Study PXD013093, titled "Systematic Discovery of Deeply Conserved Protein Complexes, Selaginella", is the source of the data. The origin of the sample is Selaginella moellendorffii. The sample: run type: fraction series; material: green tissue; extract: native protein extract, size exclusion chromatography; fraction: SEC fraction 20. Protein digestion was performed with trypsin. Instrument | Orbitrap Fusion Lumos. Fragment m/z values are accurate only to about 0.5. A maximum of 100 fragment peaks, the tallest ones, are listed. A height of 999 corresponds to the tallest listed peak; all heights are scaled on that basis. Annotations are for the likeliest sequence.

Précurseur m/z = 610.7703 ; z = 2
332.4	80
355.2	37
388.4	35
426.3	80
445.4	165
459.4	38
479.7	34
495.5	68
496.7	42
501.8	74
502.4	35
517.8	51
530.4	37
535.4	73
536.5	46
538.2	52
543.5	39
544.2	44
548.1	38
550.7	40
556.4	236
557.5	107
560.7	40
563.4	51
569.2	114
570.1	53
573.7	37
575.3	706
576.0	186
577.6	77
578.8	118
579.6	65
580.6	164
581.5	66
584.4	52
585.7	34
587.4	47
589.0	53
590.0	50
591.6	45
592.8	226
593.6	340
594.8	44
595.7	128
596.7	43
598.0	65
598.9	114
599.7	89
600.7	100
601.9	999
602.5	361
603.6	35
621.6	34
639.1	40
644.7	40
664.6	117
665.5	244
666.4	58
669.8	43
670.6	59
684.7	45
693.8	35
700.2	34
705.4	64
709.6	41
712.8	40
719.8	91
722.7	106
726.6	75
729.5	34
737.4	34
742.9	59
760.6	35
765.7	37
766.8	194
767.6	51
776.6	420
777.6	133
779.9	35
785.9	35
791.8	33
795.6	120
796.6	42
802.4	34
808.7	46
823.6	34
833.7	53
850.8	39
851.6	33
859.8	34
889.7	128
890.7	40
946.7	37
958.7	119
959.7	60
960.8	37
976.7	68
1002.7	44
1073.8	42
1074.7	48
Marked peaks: y3 (388.4), b3 (426.3), y4 (535.4), parent-H2O(2+) (601.9), y5 (664.6), y6 (795.6), y6 M+1 (796.6), b7 (946.7), y7 (958.7), y7 M+1 (959.7), y8 (1073.8), b8 (1074.7)
Ranked matches:
  M[Oxidation]DYMEFIQK	98%
Modified residues: oxidation on M1 | Elemental formula: C54H81N11O17S2 | Theoretical neutral mass: 1219.5253 Da | Mass error: +0.6 ppm | Matched intensity: 19% | Backbone bonds with an ion: 8 of 8 | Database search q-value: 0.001